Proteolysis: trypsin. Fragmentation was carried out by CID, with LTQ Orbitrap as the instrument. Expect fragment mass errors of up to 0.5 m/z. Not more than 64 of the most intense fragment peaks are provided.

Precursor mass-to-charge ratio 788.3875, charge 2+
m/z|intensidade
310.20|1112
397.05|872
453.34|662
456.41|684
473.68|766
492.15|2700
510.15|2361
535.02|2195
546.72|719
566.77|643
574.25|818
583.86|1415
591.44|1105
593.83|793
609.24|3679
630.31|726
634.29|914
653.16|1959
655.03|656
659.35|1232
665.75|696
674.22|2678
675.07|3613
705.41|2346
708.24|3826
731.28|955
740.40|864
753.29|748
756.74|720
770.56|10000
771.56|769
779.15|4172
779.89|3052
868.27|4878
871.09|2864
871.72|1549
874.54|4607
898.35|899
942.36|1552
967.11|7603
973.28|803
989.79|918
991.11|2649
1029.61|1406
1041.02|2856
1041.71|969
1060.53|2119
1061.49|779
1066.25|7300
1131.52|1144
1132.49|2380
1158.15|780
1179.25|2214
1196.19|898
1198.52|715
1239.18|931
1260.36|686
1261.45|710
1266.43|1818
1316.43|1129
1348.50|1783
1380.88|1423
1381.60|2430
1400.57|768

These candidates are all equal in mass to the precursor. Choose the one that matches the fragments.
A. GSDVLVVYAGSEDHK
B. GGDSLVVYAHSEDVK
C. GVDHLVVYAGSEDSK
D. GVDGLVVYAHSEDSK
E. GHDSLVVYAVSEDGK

E, namely GHDSLVVYAVSEDGK. Count of matched b and y ions: 3 for A, 5 for B, 2 for C, 2 for D and 17 for E.

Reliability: 99%
Fragment annotation: 535.02 y5 | 634.29 y6 +V | 705.41 y7 +A | 868.27 y8 +Y | 967.11 y9 +V | 1066.25 y10 +V | 1179.25 y11 +L | 1266.43 y12 +S | 1381.60 y13 +D | 310.20 b3 +GHD | 397.05 b4 +S | 510.15 b5 +L | 609.24 b6 +V | 708.24 b7 +V | 871.09 b8 +Y | 942.36 b9 +A | 492.15 b5-H2O | 779.15 parent-H2O++